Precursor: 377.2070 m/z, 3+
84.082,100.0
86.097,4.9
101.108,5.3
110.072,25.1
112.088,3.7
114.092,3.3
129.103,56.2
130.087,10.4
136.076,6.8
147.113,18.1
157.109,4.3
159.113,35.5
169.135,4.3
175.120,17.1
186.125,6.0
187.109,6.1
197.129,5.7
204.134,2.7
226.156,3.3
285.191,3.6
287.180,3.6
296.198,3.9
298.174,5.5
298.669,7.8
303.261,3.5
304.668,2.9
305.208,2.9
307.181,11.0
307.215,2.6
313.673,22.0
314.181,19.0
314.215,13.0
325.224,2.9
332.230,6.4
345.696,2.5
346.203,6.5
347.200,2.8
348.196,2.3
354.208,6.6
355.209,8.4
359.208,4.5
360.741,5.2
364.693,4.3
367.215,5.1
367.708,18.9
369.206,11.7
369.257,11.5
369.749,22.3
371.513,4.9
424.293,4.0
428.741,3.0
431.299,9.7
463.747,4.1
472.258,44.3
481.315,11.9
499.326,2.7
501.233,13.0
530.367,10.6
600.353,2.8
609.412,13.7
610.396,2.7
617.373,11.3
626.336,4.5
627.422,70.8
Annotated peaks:
175.12,y1
307.18,y5^2+
364.69,y6^2+
428.74,y7^2+
472.26,y8^2+
348.20,y9^3+
187.11,b2
157.11,y1-H2O
298.67,y5-NH3^2+
463.75,y8-NH3^2+
159.11,a2
84.08,imm K-NH3
101.11,imm K
112.09,imm R-NH3
ID: SVSKDQPGRR
Est. probability: 0.95
PTMs: none
Molecular formula: C45H80N18O16
Mass error: -0.7 ppm
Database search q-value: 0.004
Organism: Homo sapiens
Residues the ladder does not order: Q6-R9

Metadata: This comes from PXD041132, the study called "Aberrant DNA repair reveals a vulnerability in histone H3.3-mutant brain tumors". The biological material was derived from Homo sapiens. Conditions of this sample: strain: U2OS; material: cells (histone gel bands from total extract). The sample was digested using trypsin. Tandem mass spectra were obtained on Q Exactive HF by means of HCD fragmentation.